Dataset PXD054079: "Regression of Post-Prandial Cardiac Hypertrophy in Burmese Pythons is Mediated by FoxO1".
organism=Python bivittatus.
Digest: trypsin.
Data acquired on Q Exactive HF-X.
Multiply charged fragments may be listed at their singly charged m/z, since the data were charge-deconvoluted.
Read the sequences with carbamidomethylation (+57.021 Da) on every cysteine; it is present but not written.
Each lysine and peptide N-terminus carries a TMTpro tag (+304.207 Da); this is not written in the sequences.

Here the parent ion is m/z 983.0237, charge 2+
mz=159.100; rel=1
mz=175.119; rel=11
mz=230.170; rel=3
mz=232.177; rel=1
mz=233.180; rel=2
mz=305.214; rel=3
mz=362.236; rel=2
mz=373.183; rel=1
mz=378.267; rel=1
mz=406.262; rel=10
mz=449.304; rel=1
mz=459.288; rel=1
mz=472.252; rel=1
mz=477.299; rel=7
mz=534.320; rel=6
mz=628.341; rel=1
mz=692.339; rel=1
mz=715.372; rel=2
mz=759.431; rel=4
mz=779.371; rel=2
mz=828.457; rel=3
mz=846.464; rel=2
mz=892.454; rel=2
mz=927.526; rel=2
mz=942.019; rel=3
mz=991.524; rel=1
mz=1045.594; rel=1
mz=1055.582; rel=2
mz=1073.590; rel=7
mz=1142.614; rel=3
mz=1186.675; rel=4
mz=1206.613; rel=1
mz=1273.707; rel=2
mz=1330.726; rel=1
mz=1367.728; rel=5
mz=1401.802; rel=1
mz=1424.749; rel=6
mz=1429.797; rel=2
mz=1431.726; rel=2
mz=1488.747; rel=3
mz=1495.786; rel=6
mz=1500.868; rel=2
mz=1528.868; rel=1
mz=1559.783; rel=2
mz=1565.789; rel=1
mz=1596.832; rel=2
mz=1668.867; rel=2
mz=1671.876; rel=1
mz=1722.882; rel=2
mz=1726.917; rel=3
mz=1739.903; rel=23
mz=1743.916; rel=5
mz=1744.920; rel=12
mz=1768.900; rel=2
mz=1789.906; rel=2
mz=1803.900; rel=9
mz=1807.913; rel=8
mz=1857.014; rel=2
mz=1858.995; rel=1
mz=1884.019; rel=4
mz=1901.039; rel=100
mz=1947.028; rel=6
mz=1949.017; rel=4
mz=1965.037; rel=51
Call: TAGPQSQVLSGVVM(+15.99)DR
Assignment confidence: confident
Modifications: oxidation on M14
Molecular formula: C76[13C]7H142N22[15N]2O28S
Bonds covered: 13 of 15
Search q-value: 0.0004
Species: Python bivittatus
Precursor neutral mass: 1964.033 Da
Order not shown by the fragments: P4-Q5, M14-D15
Identified fragments:
175.119: y(1)+
305.214: intact tag
373.183: y(3)-CH4SO+
378.267: a(1)+
406.262: b(1)+
449.304: a(2)+
459.288: b(2)-H2O+
472.252: y(4)-CH4SO+
477.299: b(2)+
534.320: b(3)+
628.341: y(6)-CH4SO+
692.339: y(6)+
715.372: y(7)-CH4SO+
759.431: b(5)+
779.371: y(7)+
828.457: b(6)-H2O+
846.464: b(6)+
892.454: y(8)+
927.526: y(9)-CH4SO+
991.524: y(9)+
1045.594: a(8)+
1055.582: b(8)-H2O+
1073.590: b(8)+
1142.614: y(11)-CH4SO+
1186.675: b(9)+
1206.613: y(11)+
1273.707: b(10)+
1330.726: b(11)+
1367.728: y(13)-CH4SO+
1401.802: a(12)+
1424.749: y(14)-CH4SO+
1429.797: b(12)+
1431.726: y(13)+
1488.747: y(14)+
1495.786: y(15)-CH4SO+
1500.868: a(13)+
1528.868: b(13)+
1559.783: y(15)+
1965.037: precursor+